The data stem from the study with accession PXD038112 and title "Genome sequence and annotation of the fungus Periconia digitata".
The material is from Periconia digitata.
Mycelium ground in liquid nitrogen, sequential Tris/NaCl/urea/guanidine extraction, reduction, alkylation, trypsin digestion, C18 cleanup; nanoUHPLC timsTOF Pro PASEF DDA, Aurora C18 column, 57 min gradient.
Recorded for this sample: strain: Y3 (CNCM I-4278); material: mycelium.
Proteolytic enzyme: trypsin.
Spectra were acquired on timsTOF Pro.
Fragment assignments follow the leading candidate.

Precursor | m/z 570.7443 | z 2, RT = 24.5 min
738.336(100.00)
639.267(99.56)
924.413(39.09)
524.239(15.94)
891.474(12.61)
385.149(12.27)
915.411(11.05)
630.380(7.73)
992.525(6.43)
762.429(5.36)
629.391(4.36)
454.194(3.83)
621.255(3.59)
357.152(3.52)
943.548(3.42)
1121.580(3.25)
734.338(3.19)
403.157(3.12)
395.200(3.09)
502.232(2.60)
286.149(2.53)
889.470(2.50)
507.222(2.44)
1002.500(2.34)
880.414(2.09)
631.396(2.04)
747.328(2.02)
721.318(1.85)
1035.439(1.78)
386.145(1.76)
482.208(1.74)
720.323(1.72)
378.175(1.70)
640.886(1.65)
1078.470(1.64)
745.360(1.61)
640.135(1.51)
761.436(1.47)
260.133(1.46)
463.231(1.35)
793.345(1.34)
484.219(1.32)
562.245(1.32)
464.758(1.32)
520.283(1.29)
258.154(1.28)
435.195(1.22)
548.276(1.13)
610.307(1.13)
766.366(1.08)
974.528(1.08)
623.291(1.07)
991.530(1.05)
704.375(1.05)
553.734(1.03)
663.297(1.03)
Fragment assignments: y3 = 395.200, y4 = 524.239, y5 = 639.267, y6 = 738.336, y7 = 924.413, b3 = 403.157, y3-NH3 = 378.175, y5-H2O = 621.255, y6-H2O = 720.323, y7-NH3++ = 454.194, b3-H2O = 385.149, b4-H2O = 484.219
Top candidate: DTWVDEYGR (0.99)
Mods: none; Elemental formula: C50H69N13O18; Theoretical neutral mass: 1139.4884 Da; Mass error: -12.5 ppm; Share of listed intensity explained: 71%; Bonds covered: 5 of 8; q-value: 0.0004; Protein: Uncharacterized protein (PDIGIT_LOCUS10659, A0A9W4UJW8); Protein positions: 278-286; Precursor neutral mass: 1139.474 Da; Residues whose order the peaks leave open: D1-T2, Y7-R9